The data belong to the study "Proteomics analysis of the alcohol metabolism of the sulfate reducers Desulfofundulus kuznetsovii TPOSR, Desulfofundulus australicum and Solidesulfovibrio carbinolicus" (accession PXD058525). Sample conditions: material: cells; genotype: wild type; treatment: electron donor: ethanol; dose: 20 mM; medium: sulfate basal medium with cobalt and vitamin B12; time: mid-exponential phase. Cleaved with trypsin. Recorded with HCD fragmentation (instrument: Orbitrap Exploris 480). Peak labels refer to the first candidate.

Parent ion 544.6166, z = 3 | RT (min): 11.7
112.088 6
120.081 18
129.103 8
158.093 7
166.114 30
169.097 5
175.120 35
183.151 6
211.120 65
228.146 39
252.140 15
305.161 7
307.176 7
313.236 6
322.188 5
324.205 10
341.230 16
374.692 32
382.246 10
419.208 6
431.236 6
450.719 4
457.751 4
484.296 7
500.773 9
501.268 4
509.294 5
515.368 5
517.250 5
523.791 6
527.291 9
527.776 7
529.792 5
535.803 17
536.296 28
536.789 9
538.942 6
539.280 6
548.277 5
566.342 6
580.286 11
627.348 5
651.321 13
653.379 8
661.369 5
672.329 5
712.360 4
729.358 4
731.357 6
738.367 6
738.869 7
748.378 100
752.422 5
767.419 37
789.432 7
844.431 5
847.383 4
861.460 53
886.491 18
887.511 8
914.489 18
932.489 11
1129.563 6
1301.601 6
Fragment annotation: y1 +R (175.12), y2++ +R (166.11), y4++ +GD (252.14), y9++ (450.72), y14++ (738.37), b4 (484.30), b7 +FTG (789.43), b8 +P (886.49), b11 +GAD (1129.56), b13 +GD (1301.60), b13++ (651.32), b14++ +R (729.36), y1-NH3 (158.09), b5-H2O++ (307.18), precursor-NH3+++ (538.94), R-NH3 immonium (112.09), F immonium (120.08), precursor-NH3+++ iso1 (539.28), y14++ iso1 (738.87)
Proposed sequence: RVVEFTGPGADGDRR
Confidence in the match: confident
Could also be: nothing close
Modifications: none; Molecular formula: C68H110N24O23; Calculated monoisotopic mass: 1630.8176 Da; Matched intensity: 25%; Protein match: Translation initiation factor IF-2 (infB, A0A4P6HNW6); Location: 322-336; Order taken from the database: V2-E4, F5-T6, G9-D11, G12-D13
Apparently also in the isolation window: ARLPAGSNFR/2 at m/z 544.80, with b2 (228.15), y2 (322.19), b3 (341.23), b6 (566.34), y5 (580.29), b7 (653.38), y7 (748.38), b8 (767.42), y8 (861.46), b9 (914.49)